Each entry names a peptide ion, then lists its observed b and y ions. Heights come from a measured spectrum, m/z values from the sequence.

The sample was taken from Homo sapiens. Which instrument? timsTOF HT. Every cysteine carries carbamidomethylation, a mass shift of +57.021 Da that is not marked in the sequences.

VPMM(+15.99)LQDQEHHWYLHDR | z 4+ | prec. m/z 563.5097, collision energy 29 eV
mz=290.146, rel=25, annotation=y2
mz=427.205, rel=49, annotation=y3
mz=513.749, rel=45, annotation=y7++
mz=582.278, rel=37, annotation=y8++
mz=588.288, rel=23, annotation=b5
mz=646.800, rel=63, annotation=y9++
mz=703.352, rel=29, annotation=y5
mz=710.829, rel=59, annotation=y10++
mz=768.342, rel=21, annotation=y11++
mz=832.372, rel=57, annotation=y12++
mz=888.914, rel=100, annotation=y13++
mz=1026.490, rel=37, annotation=y7

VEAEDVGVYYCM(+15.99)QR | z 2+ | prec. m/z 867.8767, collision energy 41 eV
mz=229.118, rel=48, annotation=b2
mz=300.155, rel=95, annotation=b3
mz=450.213, rel=68, annotation=y3
mz=544.225, rel=76, annotation=b5
mz=610.244, rel=83, annotation=y4
mz=700.315, rel=39, annotation=b7
mz=773.307, rel=48, annotation=y5
mz=799.383, rel=38, annotation=b8
mz=936.370, rel=100, annotation=y6
mz=1035.439, rel=70, annotation=y7
mz=1092.460, rel=45, annotation=y8
mz=1191.529, rel=42, annotation=y9

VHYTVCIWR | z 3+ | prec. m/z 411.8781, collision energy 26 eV
mz=237.135, rel=41, annotation=b2
mz=361.198, rel=73, annotation=y2
mz=400.198, rel=100, annotation=b3
mz=474.282, rel=48, annotation=y3
mz=501.246, rel=57, annotation=b4
mz=600.314, rel=32, annotation=b5
mz=634.313, rel=52, annotation=y4
mz=733.381, rel=36, annotation=y5

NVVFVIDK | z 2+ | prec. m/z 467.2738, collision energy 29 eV
mz=214.119, rel=14, annotation=b2
mz=262.140, rel=46, annotation=y2
mz=313.187, rel=7, annotation=b3
mz=375.224, rel=58, annotation=y3
mz=460.255, rel=6, annotation=b4
mz=474.292, rel=28, annotation=y4
mz=621.361, rel=86, annotation=y5
mz=720.429, rel=100, annotation=y6
mz=819.497, rel=7, annotation=y7

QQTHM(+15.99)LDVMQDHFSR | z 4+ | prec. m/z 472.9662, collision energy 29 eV
mz=262.151, rel=33, annotation=y2
mz=331.156, rel=71, annotation=y5++
mz=395.186, rel=71, annotation=y6++
mz=409.219, rel=98, annotation=y3
mz=460.706, rel=53, annotation=y7++
mz=510.240, rel=100, annotation=y8++
mz=546.278, rel=45, annotation=y4
mz=567.753, rel=85, annotation=y9++
mz=661.305, rel=64, annotation=y5
mz=766.343, rel=97, annotation=y12++
mz=789.364, rel=27, annotation=y6
mz=814.353, rel=54, annotation=b13++
mz=920.404, rel=71, annotation=y7
mz=1019.473, rel=48, annotation=y8